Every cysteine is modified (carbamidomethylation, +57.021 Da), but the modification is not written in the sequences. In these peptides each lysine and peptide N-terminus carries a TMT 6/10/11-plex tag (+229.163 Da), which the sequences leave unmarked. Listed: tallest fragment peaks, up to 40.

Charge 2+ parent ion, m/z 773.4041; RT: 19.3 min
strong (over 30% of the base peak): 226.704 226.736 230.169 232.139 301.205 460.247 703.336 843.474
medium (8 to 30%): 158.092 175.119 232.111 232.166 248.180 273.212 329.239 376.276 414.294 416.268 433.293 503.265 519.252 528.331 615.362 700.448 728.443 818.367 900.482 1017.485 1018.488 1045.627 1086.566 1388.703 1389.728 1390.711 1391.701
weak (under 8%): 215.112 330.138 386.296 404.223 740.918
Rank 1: AINSLN[Deamidated]GADLDGR (0.99)
PTMs: deamidation on N6 | Precursor mass error: -3.9 ppm | Share of listed intensity explained: 66% | Cleavages seen: 10 of 12 | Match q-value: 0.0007 | Measured neutral mass: 1544.794 Da
Peak annotations: 158.092 [y1-17]; 175.119 [y1]; 215.112 [y2-17]; 230.169 [whole tag]; 232.139 [y2]; 273.212 [a1]; 301.205 [b1]; 330.138 [y3-17]; 386.296 [a2]; 414.294 [b2]; 460.247 [y4]; 528.331 [b3]; 615.362 [b4]; 700.448 [a5]; 703.336 [y7]; 728.443 [b5]; 818.367 [y8]; 843.474 [b6]; 900.482 [b7]; 1018.488 [y10]; 1086.566 [b9]

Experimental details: Organism: Arabidopsis thaliana. Conditions of this sample: material: whole seedlings. Digestion was done with trypsin. Setup: Q Exactive, HCD.